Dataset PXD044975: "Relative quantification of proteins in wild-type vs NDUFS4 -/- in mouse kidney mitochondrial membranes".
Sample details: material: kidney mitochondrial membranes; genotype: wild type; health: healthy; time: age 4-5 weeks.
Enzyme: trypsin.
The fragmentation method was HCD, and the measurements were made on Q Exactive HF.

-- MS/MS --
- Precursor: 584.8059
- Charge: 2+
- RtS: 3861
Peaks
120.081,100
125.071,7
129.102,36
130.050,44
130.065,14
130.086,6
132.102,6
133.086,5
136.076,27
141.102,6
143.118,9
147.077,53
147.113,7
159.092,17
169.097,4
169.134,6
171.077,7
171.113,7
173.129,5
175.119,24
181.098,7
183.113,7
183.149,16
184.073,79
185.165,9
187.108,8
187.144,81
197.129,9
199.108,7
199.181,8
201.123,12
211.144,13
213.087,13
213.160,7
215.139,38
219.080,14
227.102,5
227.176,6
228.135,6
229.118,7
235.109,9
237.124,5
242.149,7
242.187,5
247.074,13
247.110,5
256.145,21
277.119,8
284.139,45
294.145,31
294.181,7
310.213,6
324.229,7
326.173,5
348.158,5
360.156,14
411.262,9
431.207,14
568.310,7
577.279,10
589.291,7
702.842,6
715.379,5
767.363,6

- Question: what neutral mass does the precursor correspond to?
  Result 1167.597 Da; calc: (m/z − 1.00728) × 2.

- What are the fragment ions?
  y1+ +Q = 147.077, y2+ +F = 294.145, y4+ +PW = 577.279, b2+ +TI = 215.139, y1-NH3+ = 130.050, y2-NH3+ = 277.119, b2-H2O+ = 197.129, b3-H2O+ = 310.213, b4-H2O+ = 411.262, a2+ = 187.144, int. II-CO = 199.181, int. II = 227.176, int. PW-CO = 256.145, int. PW = 284.139, int. PWF = 431.207, imm F = 120.081, imm Y = 136.076, imm W = 159.092

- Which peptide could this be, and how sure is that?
  TIITYPWFQ [98%]